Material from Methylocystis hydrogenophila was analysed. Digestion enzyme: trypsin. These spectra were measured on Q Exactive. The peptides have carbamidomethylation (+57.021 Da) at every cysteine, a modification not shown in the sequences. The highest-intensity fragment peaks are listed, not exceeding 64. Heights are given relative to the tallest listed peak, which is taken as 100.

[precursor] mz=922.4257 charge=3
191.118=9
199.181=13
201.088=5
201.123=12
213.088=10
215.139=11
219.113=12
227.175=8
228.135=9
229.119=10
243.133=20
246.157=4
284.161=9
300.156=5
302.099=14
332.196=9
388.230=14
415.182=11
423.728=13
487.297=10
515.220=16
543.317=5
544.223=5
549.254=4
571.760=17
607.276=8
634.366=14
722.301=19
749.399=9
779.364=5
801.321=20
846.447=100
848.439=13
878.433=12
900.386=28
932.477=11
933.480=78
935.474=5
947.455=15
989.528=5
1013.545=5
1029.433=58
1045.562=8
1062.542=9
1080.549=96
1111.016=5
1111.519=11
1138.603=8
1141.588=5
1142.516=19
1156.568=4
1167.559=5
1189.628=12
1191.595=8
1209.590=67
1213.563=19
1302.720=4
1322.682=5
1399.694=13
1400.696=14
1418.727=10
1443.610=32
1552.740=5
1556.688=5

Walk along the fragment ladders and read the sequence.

Precursor record: m/z 922.4257 | charge 3+ | neutral mass 2764.255 Da.

Starting from water plus a proton (19.018), the y series reads from the C-terminus:
y2 246.157: +227.139 = maybe A + R, or L/I + N, or Q + V; order not shown
y4 388.230: +142.073 = tentatively A + A
y5 487.297: +99.067 = V
y6 634.366: +147.069 = F
y7 749.399: +115.033 = D
y8 846.447: +97.048 = P
y9 933.480: +87.033 = S
y10 1080.549: +147.069 = F
y11 1209.590: +129.041 = E
y12 1322.682: +113.092 = L/I
y14 1552.740: +230.058 = tentatively D + D
Subtract the last y ion from the whole peptide (MH+): 1212.52 = an unresolved gap

Reading the b ions from the N-terminus, with a proton (1.007) as the start:
b 801.321: +800.314 = an unresolved gap
b 900.386: +99.065 = V
b 1029.433: +129.047 = E
b 1142.516: +113.083 = L/I
b 1213.563: +71.047 = A
b 1443.610: +230.047 = tentatively D + D
b 1556.688: +113.078 = L/I

Sequence with mass gaps: {800.314}VELA{230.047}LEFSPDFV{142.073}{227.139}. Read L as L or I.

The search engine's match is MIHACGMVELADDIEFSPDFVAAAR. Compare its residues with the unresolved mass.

800.314: MIHAC[Carbamidomethyl]GM, 800.313 by calculation
230.047: DD, 230.054 by calculation
142.073: AA, 142.074 by calculation
227.139: AR, 227.138 by calculation
The whole peptide comes to 2764.266 Da, against 2764.255 measured.

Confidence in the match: high
Identified fragments: 846.447 is y8, 1080.549 is y10, 933.480 is y9, 1209.590 is y11, 1029.433 is b9, 1443.610 is b13, 900.386 is b8, 801.321 is b7, 243.133 is int. EL, 1142.516 is b10, 1213.563 is b11, 722.301 is b13^2, 571.760 is b10^2, 515.220 is b9^2, 388.230 is y4, 302.099 is int. ADD, 634.366 is y6, 423.728 is y8^2, 201.123 is int. VE-CO, 415.182 is int. LADD, 215.139 is int. EL-CO, 487.297 is y5, 229.119 is int. VE, 213.088 is int. PD, 749.399 is y7, 1062.542 is y10-H2O, 607.276 is b11^2, 300.156 is int. LAD, 1556.688 is b14, 1322.682 is y12, 1552.740 is y14, 246.157 is y2